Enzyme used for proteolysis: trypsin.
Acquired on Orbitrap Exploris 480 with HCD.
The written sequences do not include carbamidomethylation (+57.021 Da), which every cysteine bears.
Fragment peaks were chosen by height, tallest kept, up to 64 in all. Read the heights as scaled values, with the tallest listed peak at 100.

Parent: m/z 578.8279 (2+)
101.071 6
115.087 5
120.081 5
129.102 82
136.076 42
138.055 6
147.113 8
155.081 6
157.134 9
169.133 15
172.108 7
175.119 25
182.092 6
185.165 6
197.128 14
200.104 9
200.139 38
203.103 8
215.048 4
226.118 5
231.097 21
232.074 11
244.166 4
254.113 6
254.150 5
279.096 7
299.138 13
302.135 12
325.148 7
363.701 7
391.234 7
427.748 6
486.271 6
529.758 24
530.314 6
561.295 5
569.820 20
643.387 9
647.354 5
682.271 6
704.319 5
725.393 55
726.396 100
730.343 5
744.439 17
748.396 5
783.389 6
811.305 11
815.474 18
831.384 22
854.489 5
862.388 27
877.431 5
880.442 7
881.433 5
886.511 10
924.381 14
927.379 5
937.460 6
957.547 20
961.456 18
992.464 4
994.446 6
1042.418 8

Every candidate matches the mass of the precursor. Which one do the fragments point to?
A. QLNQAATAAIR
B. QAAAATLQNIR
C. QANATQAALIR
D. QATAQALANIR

Candidate B, QAAAATLQNIR. Number of matched b and y ions: 1 for A, 7 for B, 3 for C and 3 for D.

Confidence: 99%
Marked peaks:
mz,ion
175.119,y1
643.387,y5
744.439,y6
815.474,y7
886.511,y8
957.547,y9
200.104,b2
182.092,b2-H2O
254.113,b3-NH3
325.148,b4-NH3
101.071,a1
172.108,a2
569.820,prec-H2O 2+